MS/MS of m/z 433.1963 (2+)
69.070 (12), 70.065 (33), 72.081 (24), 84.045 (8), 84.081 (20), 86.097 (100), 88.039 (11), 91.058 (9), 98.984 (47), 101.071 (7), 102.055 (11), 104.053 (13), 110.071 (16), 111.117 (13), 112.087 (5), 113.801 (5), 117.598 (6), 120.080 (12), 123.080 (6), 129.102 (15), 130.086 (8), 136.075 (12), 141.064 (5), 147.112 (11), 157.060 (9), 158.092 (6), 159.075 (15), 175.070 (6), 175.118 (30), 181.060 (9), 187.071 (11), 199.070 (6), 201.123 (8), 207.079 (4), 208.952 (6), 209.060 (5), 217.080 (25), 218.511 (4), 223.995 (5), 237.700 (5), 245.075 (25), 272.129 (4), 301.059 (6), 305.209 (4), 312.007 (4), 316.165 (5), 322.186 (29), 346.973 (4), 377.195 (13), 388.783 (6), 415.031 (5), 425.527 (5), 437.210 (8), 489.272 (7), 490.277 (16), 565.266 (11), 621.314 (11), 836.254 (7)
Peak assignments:
| m/z | ion |
|---|---|
| 84.045 | imm. E-H2O |
| 86.097 | imm. L/I |
| 88.039 | a1 |
| 102.055 | imm. E |
| 104.053 | imm. M |
| 112.087 | imm. R-NH3 |
| 158.092 | y1-NH3 |
| 175.118 | y1 |
| 217.080 | a2 |
| 245.075 | b2 |
| 316.165 | int MLA |
| 377.195 | y3 |
| 490.277 | y4 |
| 621.314 | y5 |
Leading candidate: DEMLAMR [fairly confident, 90%]
Elemental formula: C34H60N10O12S2
Monoisotopic mass: 864.3834 Da
Precursor mass error: -6.1 ppm
Share of listed intensity explained: 38%
Bonds covered: 4 of 6
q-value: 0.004
Observed mass: 864.378 Da

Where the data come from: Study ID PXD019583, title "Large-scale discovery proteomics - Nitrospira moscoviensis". The sample was taken from Nitrospira moscoviensis. Conditions of this sample: run type: fraction series; strain: M-1; genome: NZ_CP011801.1; material: cells; medium: NOB mineral salts medium with nitrite; setting: membrane bioreactor, steady state; extract: soluble protein fraction, high pH reversed-phase fractionated; fraction: high pH fraction 2. Protease for the digest: trypsin. Instrument for these spectra: Q Exactive.